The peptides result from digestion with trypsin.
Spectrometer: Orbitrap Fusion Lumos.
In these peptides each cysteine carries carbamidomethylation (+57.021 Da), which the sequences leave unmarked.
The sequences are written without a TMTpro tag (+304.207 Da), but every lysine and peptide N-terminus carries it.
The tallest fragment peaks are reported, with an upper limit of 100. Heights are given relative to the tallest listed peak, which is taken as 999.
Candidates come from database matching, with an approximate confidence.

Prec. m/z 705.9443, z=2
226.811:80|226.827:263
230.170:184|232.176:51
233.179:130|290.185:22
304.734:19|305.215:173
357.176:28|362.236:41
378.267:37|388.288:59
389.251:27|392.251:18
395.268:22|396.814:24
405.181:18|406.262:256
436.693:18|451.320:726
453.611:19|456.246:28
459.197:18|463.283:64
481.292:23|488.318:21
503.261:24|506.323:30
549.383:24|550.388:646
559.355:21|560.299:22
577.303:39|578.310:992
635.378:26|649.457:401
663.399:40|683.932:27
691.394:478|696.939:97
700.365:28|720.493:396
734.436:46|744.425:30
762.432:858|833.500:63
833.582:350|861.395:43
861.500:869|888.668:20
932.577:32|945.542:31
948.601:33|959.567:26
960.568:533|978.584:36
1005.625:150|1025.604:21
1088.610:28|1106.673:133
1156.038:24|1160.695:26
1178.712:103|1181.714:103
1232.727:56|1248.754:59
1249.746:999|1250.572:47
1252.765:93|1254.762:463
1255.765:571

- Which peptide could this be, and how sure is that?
  TGDIAVVK - 99%

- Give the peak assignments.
  y1 +K	451.320
y2 +V	550.388
y3 +V	649.457
y4 +A	720.493
y5 +I	833.582
y6 +D	948.601
y7 +G	1005.625
b1 +T	406.262
b2 +G	463.283
b3 +D	578.310
b4 +I	691.394
b5 +A	762.432
b6 +V	861.500
b7 +V	960.568
b3-H2O	560.299
b5-H2O	744.425
a1	378.267
a4	663.399
a5	734.436
a6	833.500
a7	932.577
prec-H2O++	696.939
int. GDIA	357.176
whole tag	305.215

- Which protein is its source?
  UDP-N-acetylmuramoyl-tripeptide--D-alanyl-D-alanine ligase (murF, Q6MIF5), residues 443 to 450.

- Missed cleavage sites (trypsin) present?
  None were missed.